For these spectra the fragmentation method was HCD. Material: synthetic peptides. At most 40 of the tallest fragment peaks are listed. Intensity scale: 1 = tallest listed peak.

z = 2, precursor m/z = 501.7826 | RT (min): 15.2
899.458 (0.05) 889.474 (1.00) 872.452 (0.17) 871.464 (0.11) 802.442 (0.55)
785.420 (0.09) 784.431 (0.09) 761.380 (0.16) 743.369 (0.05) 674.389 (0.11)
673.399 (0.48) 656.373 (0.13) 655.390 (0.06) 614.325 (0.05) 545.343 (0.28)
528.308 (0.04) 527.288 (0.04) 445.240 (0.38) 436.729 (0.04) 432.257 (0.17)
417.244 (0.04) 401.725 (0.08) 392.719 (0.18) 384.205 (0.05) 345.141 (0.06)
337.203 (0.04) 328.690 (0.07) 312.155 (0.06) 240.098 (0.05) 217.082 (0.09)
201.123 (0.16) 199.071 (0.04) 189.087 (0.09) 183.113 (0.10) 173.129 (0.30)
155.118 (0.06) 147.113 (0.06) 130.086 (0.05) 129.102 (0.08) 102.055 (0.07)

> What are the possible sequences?
LSEQLREK
Estimated probability: 0.99

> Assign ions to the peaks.
ion	m/z
immonium E	102.055
y1-H2O	129.102
y1-NH3	130.086
y1	147.113
a2	173.129
b2-H2O	183.113
internal SE-CO	189.087
internal SE-H2O	199.071
b2	201.123
internal SE	217.082
b3-H2O	312.155
y5-NH3^2+	328.690
y5^2+	337.203
internal SEQ	345.141
y6-H2O^2+	392.719
y6^2+	401.725
y3	432.257
y7-NH3^2+	436.729
y7^2+	445.240
y4-NH3	528.308
y4	545.343
y5-H2O	655.390
y5-NH3	656.373
y5	673.399
y6-H2O	784.431
y6-NH3	785.420
y6	802.442
y7-H2O	871.464
y7-NH3	872.452
y7	889.474